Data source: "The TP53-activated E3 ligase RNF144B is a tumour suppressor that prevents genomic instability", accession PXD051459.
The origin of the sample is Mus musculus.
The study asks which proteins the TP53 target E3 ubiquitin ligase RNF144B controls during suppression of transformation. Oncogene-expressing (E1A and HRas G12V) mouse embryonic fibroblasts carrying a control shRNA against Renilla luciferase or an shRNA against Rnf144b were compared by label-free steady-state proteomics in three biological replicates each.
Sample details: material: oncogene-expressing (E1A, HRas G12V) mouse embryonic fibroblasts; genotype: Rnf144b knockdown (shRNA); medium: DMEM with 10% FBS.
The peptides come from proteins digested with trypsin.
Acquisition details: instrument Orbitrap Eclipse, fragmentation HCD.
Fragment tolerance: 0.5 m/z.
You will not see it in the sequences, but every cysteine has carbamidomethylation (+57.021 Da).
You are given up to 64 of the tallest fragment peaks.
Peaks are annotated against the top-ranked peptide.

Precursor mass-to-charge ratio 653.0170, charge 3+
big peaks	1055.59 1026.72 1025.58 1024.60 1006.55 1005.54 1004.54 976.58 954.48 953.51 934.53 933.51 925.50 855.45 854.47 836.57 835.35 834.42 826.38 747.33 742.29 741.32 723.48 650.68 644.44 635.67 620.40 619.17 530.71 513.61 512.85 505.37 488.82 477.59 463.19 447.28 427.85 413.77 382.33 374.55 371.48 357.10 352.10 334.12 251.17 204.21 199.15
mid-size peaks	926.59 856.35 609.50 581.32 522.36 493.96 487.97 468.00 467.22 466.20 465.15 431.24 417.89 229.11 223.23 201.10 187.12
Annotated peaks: y_8 (834.42); b_7 (854.47); b_6 (741.32); y_10 (1004.54); y_8+i (835.35); b_9 (1024.60); b_7(2+) (427.85); b_7+i (855.45); y_9 (933.51); b_6+i (742.29); b_9+i (1025.58); b_6(2+) (371.48); b_9(2+) (512.85); b_8 (953.51); y_2 (204.21); y_7 (747.33); y_5 (505.37); b_8+i (954.48); b_5 (581.32); b_4 (466.20); y_2-NH3 (187.12); y_8(2+) (417.89); y_10-H2O(2+) (493.96)
Best match: VRPLN[+0.9840]CIVAVSQNMGIGK
ID confidence: probable
Competing matches: -
PTMs: deamidation on N5
Theoretical neutral mass: 1956.0285 Da
Intensity explained: 48%
Cleavages seen: 10 of 17
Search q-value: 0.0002
Taxon: Mus musculus
Neutral mass: 1956.029 Da
Order not shown by the fragments: V1-L4, Q12-N13, M14-I16, G17-K18